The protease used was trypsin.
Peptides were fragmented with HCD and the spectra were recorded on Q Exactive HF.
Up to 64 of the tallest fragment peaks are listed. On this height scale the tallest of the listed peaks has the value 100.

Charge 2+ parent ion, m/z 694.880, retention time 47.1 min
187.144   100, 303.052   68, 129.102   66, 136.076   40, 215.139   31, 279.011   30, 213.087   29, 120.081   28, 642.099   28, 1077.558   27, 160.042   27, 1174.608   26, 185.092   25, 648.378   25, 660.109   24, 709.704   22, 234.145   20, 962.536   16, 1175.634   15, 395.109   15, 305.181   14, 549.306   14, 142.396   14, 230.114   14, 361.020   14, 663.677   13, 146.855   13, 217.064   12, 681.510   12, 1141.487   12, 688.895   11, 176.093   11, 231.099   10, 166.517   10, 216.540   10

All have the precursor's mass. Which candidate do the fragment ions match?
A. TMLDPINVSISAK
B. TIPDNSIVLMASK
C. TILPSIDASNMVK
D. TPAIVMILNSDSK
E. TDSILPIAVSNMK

Option: B; peptide: TIPDNSIVLMASK. Totals of matched b and y ions: 1 for A, 8 for B, 2 for C, 1 for D and 0 for E.

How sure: near certain, 99%
Assignments: 129.102 (y1-H2O) | 187.144 (a2) | 215.139 (b2) | 234.145 (y2) | 305.181 (y3) | 549.306 (y5) | 648.378 (y6) | 962.536 (y9) | 1077.558 (y10) | 1174.608 (y11)